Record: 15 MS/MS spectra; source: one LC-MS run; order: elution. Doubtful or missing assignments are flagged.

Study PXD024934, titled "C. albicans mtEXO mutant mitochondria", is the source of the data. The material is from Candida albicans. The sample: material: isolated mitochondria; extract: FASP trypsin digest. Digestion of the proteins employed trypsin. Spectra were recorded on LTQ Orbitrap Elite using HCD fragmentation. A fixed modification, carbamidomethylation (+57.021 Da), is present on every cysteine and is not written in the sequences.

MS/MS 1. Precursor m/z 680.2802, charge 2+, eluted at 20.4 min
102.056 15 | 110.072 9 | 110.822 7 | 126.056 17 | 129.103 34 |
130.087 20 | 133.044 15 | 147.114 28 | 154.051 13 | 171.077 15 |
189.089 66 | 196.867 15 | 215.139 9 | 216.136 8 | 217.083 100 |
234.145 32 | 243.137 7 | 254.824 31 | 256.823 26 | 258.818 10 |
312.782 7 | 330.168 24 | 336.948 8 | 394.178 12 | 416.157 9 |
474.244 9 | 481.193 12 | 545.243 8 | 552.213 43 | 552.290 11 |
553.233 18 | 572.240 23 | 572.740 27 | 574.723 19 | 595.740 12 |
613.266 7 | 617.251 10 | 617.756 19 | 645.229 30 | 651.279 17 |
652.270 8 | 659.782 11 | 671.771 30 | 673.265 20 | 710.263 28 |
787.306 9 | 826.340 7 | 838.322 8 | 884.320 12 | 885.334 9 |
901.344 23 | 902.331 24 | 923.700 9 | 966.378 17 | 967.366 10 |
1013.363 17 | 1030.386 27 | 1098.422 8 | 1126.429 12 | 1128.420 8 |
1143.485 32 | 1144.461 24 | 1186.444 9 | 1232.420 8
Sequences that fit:
* SELENNQECSK, carrying a sodium ion in place of a proton (+21.982 Da) at an undetermined site	90%
Protein: Adenylate kinase (ADK1, Q5A4Q1)
Peak assignments: y1+ = 147.11; y2+ = 234.15; y3+ = 394.18; y5+ = 673.27; y6+ = 787.31; y7+ = 901.34; y8+ = 1030.39; y9+ = 1143.49; y9++ = 572.24; b2+ = 217.08; b3+ = 330.17; b8+ = 966.38; b9+ = 1126.43; y1-H2O+ = 129.10; y1-NH3+ = 130.09; y2-H2O+ = 216.14; y7-NH3+ = 884.32; y8-NH3+ = 1013.36; a2+ = 189.09; a9+ = 1098.42; parent-NH3++ = 671.77; int(EL-CO) = 215.14; int(EL) = 243.14; imm(E) = 102.06; imm(C(cam)) = 133.04; y9++ isotope = 572.74

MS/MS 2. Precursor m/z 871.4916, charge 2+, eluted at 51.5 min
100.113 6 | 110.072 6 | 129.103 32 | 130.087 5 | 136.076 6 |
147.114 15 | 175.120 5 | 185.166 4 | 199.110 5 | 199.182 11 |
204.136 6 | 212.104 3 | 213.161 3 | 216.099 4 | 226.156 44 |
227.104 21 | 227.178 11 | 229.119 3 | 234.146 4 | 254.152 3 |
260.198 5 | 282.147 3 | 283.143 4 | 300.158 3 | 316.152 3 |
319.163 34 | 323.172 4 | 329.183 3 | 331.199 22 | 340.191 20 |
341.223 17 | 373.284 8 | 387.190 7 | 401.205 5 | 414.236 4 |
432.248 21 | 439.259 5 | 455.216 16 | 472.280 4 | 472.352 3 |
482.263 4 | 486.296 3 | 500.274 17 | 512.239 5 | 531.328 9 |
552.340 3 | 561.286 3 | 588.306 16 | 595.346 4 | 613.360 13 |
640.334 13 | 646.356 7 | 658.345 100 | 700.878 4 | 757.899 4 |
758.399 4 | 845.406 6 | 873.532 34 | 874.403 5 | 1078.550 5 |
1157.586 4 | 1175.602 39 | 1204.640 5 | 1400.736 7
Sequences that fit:
* ILNPKPPVYTEGTPSK selected as M+1	98%
Explained intensity: 34%
Protein: Cso99p (CSO99, A0A1D8PML8)
Order not fixed by the main ion series: P4-K5, P7-G12
Peak assignments: y1+ = 147.11; y2+ = 234.15; y3+ = 331.20; y4+ = 432.25; y10+ = 1078.55; y11+ = 1175.60; y11++ = 588.31; y13+ = 1400.74; y13++ = 700.88; y14++ = 757.90; b2+ = 227.18; b3+ = 341.22; y1-H2O+ = 129.10; y1-NH3+ = 130.09; y4-H2O+ = 414.24; y11-H2O+ = 1157.59; b12-H2O++ = 646.36; a2+ = 199.18; imm(Y) = 136.08; y14++ isotope = 758.40

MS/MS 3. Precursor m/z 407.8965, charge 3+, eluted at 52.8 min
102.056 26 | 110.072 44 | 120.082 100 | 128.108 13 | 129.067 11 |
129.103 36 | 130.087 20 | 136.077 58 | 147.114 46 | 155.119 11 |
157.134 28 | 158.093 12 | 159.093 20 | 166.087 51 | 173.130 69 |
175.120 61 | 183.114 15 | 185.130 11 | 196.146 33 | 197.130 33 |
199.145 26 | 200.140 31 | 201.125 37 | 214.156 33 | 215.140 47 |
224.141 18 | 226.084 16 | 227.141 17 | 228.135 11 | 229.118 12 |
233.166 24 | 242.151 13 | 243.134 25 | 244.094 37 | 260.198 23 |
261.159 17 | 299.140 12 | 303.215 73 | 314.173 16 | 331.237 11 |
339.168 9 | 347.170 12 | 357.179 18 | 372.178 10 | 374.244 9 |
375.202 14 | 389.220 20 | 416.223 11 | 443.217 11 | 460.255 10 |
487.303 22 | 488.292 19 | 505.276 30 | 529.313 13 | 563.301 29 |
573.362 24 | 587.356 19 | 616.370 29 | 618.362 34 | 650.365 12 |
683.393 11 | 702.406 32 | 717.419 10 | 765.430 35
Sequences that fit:
* VENLFISDKR selected as M+1	99%
Explained intensity: 30%
Protein: Type I HSP40 co-chaperone (HLJ1, A0A1D8PRI1)
Order not fixed by the main ion series: V1-E2, N3-L4, S7-D8
Peak assignments: y1+ = 175.12; y2+ = 303.22; y4+ = 505.28; y5+ = 618.36; y6+ = 765.43; b2+ = 229.12; y1-NH3+ = 158.09; a2+ = 201.13; int(ENL-H2O) = 339.17; int(ENL) = 357.18; int(LFI) = 374.24; int(NLF) = 375.20; int(NLFI) = 488.29; imm(E) = 102.06; imm(F) = 120.08

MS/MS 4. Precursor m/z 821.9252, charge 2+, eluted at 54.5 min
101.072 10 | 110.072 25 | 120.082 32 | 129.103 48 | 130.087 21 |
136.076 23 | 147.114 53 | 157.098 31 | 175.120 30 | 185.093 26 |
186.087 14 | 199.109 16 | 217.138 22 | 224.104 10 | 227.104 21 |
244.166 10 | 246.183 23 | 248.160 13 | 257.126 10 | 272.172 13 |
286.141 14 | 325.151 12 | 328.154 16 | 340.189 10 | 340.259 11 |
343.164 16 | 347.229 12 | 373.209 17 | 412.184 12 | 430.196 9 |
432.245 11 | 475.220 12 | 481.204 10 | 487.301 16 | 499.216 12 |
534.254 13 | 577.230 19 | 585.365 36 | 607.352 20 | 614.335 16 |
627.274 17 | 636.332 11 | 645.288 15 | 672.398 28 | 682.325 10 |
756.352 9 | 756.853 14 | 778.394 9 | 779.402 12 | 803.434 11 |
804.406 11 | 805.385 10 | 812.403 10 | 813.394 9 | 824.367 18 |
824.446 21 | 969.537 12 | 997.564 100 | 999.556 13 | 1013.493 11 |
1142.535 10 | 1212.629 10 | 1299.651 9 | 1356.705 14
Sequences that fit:
* SPTGSSQPEVSPEIVK selected as M+1	99%
Explained intensity: 48%
Protein: Glutamyl-tRNA(Gln) amidotransferase subunit F, mitochondrial (GTF1, Q59X39)
Order not fixed by the main ion series: S1-P2, S6-Q7, P8-V10, P12-I14
Peak assignments: y1+ = 147.11; y2+ = 246.18; y5+ = 585.37; y6+ = 672.40; y9+ = 997.56; y13+ = 1356.71; b2+ = 185.09; b3+ = 286.14; b4+ = 343.16; b5+ = 430.20; b7+ = 645.29; y1-H2O+ = 129.10; y1-NH3+ = 130.09; b4-H2O+ = 325.15; b5-H2O+ = 412.18; b6-H2O+ = 499.22; b7-H2O+ = 627.27; a2+ = 157.10; int(PT) = 199.11; int(PE) = 227.10; int(PEI) = 340.19; imm(Q) = 101.07

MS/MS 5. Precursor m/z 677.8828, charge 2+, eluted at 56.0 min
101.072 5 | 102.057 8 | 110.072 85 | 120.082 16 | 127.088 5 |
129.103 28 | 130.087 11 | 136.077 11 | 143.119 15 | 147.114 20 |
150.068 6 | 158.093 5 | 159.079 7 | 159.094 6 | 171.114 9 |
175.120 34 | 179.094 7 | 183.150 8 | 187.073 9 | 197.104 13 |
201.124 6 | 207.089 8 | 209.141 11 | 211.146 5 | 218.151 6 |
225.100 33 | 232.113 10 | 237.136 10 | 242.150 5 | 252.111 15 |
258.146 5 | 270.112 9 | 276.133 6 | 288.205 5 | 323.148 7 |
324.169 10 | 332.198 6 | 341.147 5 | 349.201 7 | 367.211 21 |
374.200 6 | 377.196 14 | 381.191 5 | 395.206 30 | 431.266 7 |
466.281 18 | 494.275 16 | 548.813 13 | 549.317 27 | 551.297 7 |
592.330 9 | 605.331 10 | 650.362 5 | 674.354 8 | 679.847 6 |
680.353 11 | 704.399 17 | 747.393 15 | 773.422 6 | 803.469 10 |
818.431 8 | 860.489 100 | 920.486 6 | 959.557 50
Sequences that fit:
* GISHVGVVTSLER selected as M+1	99%
Explained intensity: 67%
Protein: Lysophospholipase NTE1 (NTE1, Q5A368)
Order not fixed by the main ion series: G1-I2, T9-E12
Peak assignments: y1+ = 175.12; y5+ = 605.33; y6+ = 704.40; y7+ = 803.47; y8+ = 860.49; y9+ = 959.56; y10++ = 548.81; y11++ = 592.33; b2+ = 171.11; b3+ = 258.15; b4+ = 395.21; b5+ = 494.28; b6+ = 551.30; b7+ = 650.36; y1-NH3+ = 158.09; b4-H2O+ = 377.20; a2+ = 143.12; a4+ = 367.21; a5+ = 466.28; int(SH-CO) = 197.10; int(IS) = 201.12; int(SH-H2O) = 207.09; int(HV-CO) = 209.14; int(SH) = 225.10; int(HV) = 237.14; int(SHV) = 324.17; int(SHVG) = 381.19; imm(E) = 102.06; imm(H) = 110.07; y10++ isotope = 549.32

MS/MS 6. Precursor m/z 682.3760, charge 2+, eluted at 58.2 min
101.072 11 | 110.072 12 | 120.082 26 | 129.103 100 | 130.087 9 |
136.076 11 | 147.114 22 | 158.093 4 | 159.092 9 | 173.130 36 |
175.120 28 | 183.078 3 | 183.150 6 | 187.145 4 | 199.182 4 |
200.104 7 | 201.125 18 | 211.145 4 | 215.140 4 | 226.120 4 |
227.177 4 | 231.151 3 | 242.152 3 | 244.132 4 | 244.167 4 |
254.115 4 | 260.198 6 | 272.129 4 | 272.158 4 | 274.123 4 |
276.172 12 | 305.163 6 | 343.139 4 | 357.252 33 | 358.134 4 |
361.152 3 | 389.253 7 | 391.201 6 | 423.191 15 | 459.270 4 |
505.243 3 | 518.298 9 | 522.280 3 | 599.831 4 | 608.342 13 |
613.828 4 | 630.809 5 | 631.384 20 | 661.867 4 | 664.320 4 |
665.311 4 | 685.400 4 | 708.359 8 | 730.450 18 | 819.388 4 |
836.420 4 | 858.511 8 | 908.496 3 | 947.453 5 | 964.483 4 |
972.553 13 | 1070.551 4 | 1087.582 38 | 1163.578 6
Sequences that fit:
* FKDNQVIETLR selected as M+1	99%
Explained intensity: 35%
Protein: AP-1 complex subunit gamma (APL4, A0A1D8PSB0)
Order not fixed by the main ion series: T9-L10
Peak assignments: y1+ = 175.12; y3+ = 389.25; y4+ = 518.30; y5+ = 631.38; y6+ = 730.45; y7+ = 858.51; y8+ = 972.55; y9+ = 1087.58; y10++ = 608.34; b2+ = 276.17; b3+ = 391.20; b4+ = 505.24; y1-NH3+ = 158.09; y9-NH3+ = 1070.55; y10-NH3++ = 599.83; imm(Q) = 101.07; imm(F) = 120.08

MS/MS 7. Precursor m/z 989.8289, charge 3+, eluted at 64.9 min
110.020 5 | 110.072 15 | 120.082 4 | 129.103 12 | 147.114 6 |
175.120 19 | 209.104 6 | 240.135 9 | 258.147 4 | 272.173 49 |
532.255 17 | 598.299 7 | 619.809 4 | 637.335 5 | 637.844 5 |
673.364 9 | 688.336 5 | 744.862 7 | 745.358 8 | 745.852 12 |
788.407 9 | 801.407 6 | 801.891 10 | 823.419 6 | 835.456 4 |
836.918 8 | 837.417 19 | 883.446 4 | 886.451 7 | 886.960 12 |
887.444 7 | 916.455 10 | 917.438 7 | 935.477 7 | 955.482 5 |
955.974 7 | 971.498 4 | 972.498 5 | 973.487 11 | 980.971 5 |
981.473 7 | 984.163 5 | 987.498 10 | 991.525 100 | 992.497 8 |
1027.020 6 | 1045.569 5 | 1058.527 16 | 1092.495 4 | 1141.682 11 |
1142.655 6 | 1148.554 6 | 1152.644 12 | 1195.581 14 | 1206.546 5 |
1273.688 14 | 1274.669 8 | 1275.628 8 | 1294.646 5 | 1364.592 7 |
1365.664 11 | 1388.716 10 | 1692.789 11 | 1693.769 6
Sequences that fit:
* RYPN[Deamidated]QQEHLAHNIAVHAAGADAAIQDR	90%
Explained intensity: 36%
Protein: Peroxisomal catalase (CAT1, O13289)
Order not fixed by the main ion series: R1-Y2, P3-N4, Q5-A10, G19-D21, A22-I24, Q25-D26
Peak assignments: y1+ = 175.12; y6+ = 673.36; y9+ = 916.46; y10+ = 987.50; y11+ = 1058.53; y12+ = 1195.58; y12++ = 598.30; y13+ = 1294.65; y14+ = 1365.66; y25+++ = 883.45; b4+ = 532.26; b10++ = 619.81; b11++ = 688.34; b12++ = 745.36; b13++ = 801.89; b14++ = 837.42; b15++ = 886.96; b16++ = 955.48; b24++ = 1275.63; y16-NH3++ = 788.41; parent-NH3+++ = 984.16; imm(H) = 110.07; b12++ isotope = 745.85

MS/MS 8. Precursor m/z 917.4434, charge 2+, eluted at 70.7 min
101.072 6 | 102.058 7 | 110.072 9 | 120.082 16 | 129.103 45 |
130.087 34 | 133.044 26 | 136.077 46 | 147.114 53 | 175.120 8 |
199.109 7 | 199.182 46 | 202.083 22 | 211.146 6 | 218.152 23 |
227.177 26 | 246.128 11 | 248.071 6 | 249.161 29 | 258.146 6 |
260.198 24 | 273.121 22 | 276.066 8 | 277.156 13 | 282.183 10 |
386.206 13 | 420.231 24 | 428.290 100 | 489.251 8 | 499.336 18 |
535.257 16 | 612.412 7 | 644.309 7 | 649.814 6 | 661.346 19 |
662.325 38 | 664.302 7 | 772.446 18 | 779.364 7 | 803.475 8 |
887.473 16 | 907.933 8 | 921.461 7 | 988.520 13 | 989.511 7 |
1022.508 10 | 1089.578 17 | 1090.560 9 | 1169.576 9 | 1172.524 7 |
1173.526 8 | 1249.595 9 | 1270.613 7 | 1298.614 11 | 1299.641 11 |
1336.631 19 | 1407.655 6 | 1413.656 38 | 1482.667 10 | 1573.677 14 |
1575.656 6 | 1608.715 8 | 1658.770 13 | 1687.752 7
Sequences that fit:
* YLNNRPYTFEDCIK selected as M+1	99%
Explained intensity: 44%
Protein: Ubiquitin-activating enzyme E1 1 (UBA1, A0A1D8PKJ3)
Order not fixed by the main ion series: Y1-L2, N3-R5, P6-Y7
Peak assignments: y1+ = 147.11; y2+ = 260.20; y3+ = 420.23; y4+ = 535.26; y5+ = 664.30; y9+ = 1172.52; b2+ = 277.16; b5+ = 661.35; b7+ = 921.46; b8+ = 1022.51; b9+ = 1169.58; b10+ = 1298.61; b10++ = 649.81; b11+ = 1413.66; b12+ = 1573.68; y1-H2O+ = 129.10; y1-NH3+ = 130.09; b5-NH3+ = 644.31; a2+ = 249.16; parent-H2O++ = 907.93; imm(F) = 120.08; imm(C(cam)) = 133.04; imm(Y) = 136.08; y9+ isotope = 1173.53

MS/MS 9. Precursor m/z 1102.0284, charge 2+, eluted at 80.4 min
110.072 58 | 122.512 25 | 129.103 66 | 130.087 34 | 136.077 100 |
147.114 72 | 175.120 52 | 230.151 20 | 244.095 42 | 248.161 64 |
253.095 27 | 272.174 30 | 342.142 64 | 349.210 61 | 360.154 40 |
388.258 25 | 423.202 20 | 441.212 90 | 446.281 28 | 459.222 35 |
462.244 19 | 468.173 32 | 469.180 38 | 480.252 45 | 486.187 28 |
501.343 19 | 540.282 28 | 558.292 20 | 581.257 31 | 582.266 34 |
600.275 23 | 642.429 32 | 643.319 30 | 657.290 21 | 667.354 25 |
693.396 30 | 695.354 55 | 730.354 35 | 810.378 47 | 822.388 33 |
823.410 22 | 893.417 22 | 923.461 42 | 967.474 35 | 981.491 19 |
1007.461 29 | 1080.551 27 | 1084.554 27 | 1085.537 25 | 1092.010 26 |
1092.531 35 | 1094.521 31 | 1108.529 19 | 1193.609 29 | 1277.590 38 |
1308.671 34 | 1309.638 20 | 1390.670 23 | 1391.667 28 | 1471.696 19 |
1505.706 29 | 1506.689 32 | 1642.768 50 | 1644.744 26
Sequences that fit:
* SGGGTVVHDLGNVNYSYMTTK selected as M+3	99%
Explained intensity: 62%
Protein: Putative lipoate-protein ligase A (CAALFM_C602900CA, A0A1D8PQ09)
Order not fixed by the main ion series: S1-T5, G11-N12
Peak assignments: y1+ = 147.11; y2+ = 248.16; y3+ = 349.21; y4+ = 480.25; y5+ = 643.32; y6+ = 730.35; y7+ = 893.42; y8+ = 1007.46; y11+ = 1277.59; y12+ = 1390.67; y13+ = 1505.71; y14+ = 1642.77; b5+ = 360.15; b6+ = 459.22; b7+ = 558.29; b8+ = 695.35; b9+ = 810.38; b10+ = 923.46; b12+ = 1094.52; b13+ = 1193.61; y1-H2O+ = 129.10; y1-NH3+ = 130.09; y2-H2O+ = 230.15; y4-H2O+ = 462.24; b5-H2O+ = 342.14; b6-H2O+ = 441.21; b7-H2O+ = 540.28; a8+ = 667.35; parent-NH3++ = 1092.01; int(HD) = 253.10; int(HDLG) = 423.20; imm(H) = 110.07; imm(Y) = 136.08; y12+ isotope = 1391.67

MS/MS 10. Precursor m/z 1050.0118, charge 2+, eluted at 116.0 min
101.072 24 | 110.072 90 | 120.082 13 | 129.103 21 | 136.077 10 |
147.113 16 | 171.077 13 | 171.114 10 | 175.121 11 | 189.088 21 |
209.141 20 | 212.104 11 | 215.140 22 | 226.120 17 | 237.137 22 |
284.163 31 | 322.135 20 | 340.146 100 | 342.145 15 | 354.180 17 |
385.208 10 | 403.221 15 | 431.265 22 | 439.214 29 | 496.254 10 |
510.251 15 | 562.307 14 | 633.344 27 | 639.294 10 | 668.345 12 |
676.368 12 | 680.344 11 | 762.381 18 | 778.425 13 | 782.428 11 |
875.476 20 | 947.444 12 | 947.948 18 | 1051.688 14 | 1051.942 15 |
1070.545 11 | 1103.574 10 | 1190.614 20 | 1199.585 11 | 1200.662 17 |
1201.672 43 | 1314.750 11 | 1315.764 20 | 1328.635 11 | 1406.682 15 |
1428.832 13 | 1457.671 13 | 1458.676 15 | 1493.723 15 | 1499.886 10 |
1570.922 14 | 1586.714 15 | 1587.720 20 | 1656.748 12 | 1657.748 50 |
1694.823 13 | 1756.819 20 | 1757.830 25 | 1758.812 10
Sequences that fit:
* STITSNSSESDILEAMNGIK selected as M+2	98%
Explained intensity: 25%
Protein: Uncharacterized protein (CAALFM_C203450WA, A0A1D8PGU5)
Order not fixed by the main ion series: S1-T2, I3-T4, S5-N6, S8-E9, D11-I12, N17-I19
Peak assignments: y1+ = 147.11; y4+ = 431.27; y5+ = 562.31; y6+ = 633.34; y7+ = 762.38; y8+ = 875.48; y10+ = 1103.57; y11+ = 1190.61; y13+ = 1406.68; y14+ = 1493.72; y16+ = 1694.82; b2+ = 189.09; b4+ = 403.22; y1-H2O+ = 129.10; b2-H2O+ = 171.08; b3-H2O+ = 284.16; b4-H2O+ = 385.21

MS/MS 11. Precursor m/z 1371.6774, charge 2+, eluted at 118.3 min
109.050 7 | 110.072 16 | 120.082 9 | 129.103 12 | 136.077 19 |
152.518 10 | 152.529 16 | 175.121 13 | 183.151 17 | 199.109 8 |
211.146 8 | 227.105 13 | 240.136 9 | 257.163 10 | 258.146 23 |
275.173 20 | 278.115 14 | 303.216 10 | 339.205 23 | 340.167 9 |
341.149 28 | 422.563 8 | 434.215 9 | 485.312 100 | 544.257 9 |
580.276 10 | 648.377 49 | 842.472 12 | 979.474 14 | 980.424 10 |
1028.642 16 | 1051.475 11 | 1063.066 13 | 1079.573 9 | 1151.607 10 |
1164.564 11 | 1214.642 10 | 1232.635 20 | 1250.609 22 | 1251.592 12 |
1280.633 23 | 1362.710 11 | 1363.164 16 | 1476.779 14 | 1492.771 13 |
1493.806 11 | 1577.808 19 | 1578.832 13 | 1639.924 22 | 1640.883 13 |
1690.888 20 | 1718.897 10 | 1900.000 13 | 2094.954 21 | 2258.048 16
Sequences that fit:
* YNPENPQHAITILGDVTDDYPLQK selected as M+1	90%
Explained intensity: 60%
Protein: asparagine--tRNA ligase (CAALFM_C703640CA, Q59R23)
Order not fixed by the main ion series: Y1-N2, P3-H8, G14-V16, T17-D19, P21-L22, Q23-K24
Peak assignments: y2+ = 275.17; y4+ = 485.31; y5+ = 648.38; y8+ = 979.47; y11+ = 1250.61; y13+ = 1476.78; y14+ = 1577.81; y15+ = 1690.89; y22++ = 1232.64; b2+ = 278.12; b8+ = 980.42; b9+ = 1051.48; b10+ = 1164.56; y1-H2O+ = 129.10; y2-H2O+ = 257.16; y2-NH3+ = 258.15; y23-H2O++ = 1280.63; int(PL-CO) = 183.15; int(PE-CO) = 199.11; int(PL) = 211.15; int(PE) = 227.11; int(PLQ) = 339.21; int(NPE) = 341.15; int(PQHA) = 434.22; imm(H) = 110.07; imm(Y) = 136.08

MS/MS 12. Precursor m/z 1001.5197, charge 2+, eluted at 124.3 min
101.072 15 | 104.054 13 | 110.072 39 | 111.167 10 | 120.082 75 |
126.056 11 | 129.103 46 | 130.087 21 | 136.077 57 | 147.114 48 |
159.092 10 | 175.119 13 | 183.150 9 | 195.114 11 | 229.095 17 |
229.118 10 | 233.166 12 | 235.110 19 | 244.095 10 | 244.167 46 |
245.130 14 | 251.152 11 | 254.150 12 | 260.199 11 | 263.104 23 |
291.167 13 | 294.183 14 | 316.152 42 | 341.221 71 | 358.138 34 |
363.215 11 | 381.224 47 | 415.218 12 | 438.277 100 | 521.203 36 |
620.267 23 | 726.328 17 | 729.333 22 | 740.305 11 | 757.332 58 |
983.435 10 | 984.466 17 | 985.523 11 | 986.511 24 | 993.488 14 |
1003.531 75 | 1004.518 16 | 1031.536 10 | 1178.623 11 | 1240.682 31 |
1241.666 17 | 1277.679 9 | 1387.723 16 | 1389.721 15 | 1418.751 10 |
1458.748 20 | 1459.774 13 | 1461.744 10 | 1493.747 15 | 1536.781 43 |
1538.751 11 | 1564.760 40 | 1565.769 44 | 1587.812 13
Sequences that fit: no reliable match

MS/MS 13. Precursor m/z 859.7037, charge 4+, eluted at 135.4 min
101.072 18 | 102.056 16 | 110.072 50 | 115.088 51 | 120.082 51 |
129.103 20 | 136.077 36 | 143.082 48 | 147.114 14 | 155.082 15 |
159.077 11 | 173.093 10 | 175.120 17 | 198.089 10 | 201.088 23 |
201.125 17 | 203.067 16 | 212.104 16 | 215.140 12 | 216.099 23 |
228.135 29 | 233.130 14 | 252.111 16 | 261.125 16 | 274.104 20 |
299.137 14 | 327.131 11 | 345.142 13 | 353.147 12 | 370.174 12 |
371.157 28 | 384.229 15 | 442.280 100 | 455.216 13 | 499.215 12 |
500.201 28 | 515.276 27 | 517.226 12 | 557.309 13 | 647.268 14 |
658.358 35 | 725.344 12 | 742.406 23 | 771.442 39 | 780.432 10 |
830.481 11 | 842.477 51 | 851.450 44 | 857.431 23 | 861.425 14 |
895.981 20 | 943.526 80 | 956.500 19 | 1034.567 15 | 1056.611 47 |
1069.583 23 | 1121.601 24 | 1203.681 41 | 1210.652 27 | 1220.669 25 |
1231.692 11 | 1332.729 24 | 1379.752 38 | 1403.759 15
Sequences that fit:
* AASDAELNNSPIHLLTGVHNPNVLVDQVGPWR selected as M+2	80%
Peak assignments: y1+ = 175.12; y4+ = 515.28; y6+ = 742.41; y7+ = 857.43; y8+ = 956.50; y9+ = 1069.58; y12+ = 1379.75; b2+ = 143.08; b4+ = 345.14; b3-H2O+ = 212.10; b4-H2O+ = 327.13; a2+ = 115.09; int(ASD) = 274.10; int(NSP) = 299.14; imm(Q) = 101.07; imm(E) = 102.06; imm(H) = 110.07

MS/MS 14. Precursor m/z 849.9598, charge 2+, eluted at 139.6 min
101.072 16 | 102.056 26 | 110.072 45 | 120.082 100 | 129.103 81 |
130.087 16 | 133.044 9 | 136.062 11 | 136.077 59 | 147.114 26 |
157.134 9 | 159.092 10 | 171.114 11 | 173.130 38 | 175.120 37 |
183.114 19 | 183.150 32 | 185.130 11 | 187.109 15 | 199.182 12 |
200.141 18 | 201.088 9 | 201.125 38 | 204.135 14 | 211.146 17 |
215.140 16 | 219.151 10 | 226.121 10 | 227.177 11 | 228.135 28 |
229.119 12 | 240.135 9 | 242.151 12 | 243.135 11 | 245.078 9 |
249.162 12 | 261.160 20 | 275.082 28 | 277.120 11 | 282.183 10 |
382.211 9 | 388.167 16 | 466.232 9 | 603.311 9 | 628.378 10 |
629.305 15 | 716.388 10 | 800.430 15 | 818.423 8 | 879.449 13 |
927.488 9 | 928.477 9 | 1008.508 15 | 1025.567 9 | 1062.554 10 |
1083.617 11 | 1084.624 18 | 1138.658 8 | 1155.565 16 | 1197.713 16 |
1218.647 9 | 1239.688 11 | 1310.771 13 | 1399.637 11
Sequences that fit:
* CNLATLDAILTHLSR selected as M+1	55%
Peak assignments: y1+ = 175.12; y9+ = 1025.57; y10+ = 1138.66; y11+ = 1239.69; b2+ = 275.08; b3+ = 388.17; a1+ = 133.04; imm(H) = 110.07

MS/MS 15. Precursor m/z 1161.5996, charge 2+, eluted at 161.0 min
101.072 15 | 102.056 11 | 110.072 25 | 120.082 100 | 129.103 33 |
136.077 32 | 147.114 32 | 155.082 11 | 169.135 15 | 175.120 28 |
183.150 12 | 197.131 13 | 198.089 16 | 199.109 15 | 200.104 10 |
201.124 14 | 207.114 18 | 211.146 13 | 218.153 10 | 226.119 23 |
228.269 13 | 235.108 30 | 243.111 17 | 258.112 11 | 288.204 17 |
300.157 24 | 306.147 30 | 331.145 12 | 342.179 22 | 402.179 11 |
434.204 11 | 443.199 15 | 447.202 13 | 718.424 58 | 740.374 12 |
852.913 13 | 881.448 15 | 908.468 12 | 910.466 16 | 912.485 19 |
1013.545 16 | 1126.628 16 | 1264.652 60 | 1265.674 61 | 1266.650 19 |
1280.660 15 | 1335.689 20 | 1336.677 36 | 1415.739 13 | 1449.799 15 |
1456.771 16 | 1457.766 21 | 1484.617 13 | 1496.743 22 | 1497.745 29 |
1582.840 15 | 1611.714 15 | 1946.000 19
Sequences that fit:
* SFAAGGFGGICAVLTGHPFDLVK selected as M+1	90%
Explained intensity: 37%
Protein: Mitochondrial thiamine pyrophosphate carrier 1 (CRC1, Q5A967)
Order not fixed by the main ion series: S1-F2, A4-G5, G6-I10, C11-V13, G16-H17, P18-V22
Peak assignments: y1+ = 147.11; y6+ = 718.42; y8+ = 912.49; y9+ = 1013.55; y10+ = 1126.63; y13+ = 1456.77; b2+ = 235.11; b3+ = 306.15; b5+ = 434.20; y1-H2O+ = 129.10; a2+ = 207.11; int(AAG) = 200.10; int(GIC) = 331.15; int(GICA) = 402.18; imm(H) = 110.07; imm(F) = 120.08; y13+ isotope = 1457.77